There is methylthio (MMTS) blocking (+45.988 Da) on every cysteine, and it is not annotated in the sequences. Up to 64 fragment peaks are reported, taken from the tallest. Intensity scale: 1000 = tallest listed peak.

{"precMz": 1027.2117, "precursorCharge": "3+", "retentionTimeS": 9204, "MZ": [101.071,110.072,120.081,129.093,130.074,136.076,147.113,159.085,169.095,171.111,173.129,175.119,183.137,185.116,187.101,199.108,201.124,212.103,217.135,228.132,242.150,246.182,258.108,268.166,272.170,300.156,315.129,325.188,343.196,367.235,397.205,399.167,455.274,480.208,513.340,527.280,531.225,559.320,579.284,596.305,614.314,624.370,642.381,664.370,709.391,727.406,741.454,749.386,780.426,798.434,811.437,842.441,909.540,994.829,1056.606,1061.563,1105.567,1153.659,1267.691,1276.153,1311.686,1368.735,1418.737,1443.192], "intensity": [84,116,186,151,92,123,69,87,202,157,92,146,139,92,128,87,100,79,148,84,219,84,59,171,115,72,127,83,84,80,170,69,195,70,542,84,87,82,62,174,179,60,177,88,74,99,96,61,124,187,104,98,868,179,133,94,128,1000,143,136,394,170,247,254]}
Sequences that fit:
  SLGEQVIALTVGNNPSMTNPFPAVEPAVVK - confident
Elemental formula: C137H223N35O43S
Calculated monoisotopic mass: 3078.6060 Da
Bond coverage: 15 of 29
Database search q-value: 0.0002
Neutral mass: 3078.613 Da
Stretches of unproven order: S1-L2, G3-V6, L9-N14, P15-T18, P22-A23, P26-A27
Peaks accounted for: y11 (1153.659), y9 (909.540), y5 (513.340), internal PA (169.095), y9 2+ (455.274), b8 (798.434), F immonium (120.081), b6 (614.314), y6 (642.381), b6-H2O (596.305), internal PAV (268.166), internal PAVE (397.205), internal LG (171.111), y12 (1267.691), y10 (1056.606), internal GEQ (315.129), b8-H2O (780.426), b2 (201.124), b7 (727.406), y16 2+ (842.441), y7 (741.454), y3 2+ (173.129), internal PSMTN (531.225), Q immonium (101.071), y2 (246.182), internal PAVV (367.235), internal NP (212.103), b7-H2O (709.391), internal LGE (300.156), y1 (147.113), y6-H2O (624.370), internal EQ (258.108)

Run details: The sample was obtained from Gallus gallus. Experimental condition: strain: specific-pathogen-free White Leghorn; material: spleen; time: 4 days post-infection. Protein cleavage by trypsin. Measured on Q Exactive.